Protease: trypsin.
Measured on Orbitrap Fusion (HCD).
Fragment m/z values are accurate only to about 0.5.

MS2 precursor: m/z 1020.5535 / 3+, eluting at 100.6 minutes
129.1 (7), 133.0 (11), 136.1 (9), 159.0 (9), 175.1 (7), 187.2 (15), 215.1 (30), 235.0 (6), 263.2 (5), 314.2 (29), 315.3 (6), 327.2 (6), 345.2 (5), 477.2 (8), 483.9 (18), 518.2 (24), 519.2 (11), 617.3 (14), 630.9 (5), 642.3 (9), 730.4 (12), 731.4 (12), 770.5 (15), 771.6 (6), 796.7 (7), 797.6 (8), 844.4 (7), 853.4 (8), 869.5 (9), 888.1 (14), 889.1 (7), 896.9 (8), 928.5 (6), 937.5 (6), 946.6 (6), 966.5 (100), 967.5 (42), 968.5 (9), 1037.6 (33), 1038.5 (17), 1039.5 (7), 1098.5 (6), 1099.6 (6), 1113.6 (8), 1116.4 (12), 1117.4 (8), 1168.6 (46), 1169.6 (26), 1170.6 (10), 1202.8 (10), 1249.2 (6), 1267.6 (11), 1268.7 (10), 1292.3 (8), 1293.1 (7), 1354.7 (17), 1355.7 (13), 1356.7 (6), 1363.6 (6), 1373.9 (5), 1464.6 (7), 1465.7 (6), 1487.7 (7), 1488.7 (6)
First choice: TLVYPAK[Acetyl]MTDSNTQLSVMAPVGAALLGLR, 0.60; none of these, 0.40
Fragment annotation:
| m/z | ion |
|---|---|
| 175.1 | y1 |
| 345.2 | y3 |
| 642.3 | y6 |
| 770.5 | y8 |
| 869.5 | y9 |
| 966.5 | y10 |
| 483.9 | y10^2 |
| 1037.6 | y11 |
| 1168.6 | y12 |
| 1267.6 | y13 |
| 1354.7 | y14 |
| 1292.3 | y25^2 |
| 1373.9 | y26^2 |
| 215.1 | b2 |
| 314.2 | b3 |
| 477.2 | b4 |
| 1363.6 | b12 |
| 1464.6 | b13 |
| 796.7 | b14^2 |
| 853.4 | b15^2 |
| 896.9 | b16^2 |
| 327.2 | y3-18 |
| 928.5 | b8-18 |
| 844.4 | b15-18^2 |
| 888.1 | b16-18^2 |
| 937.5 | b17-18^2 |
| 187.2 | a2 |
| 617.3 | a6 |
| 136.1 | Y immonium |
| 771.6 | y8+i |
| 967.5 | y10+i |
| 1038.5 | y11+i |
| 1169.6 | y12+i |
| 1268.7 | y13+i |
| 1355.7 | y14+i |
| 1465.7 | b13+i |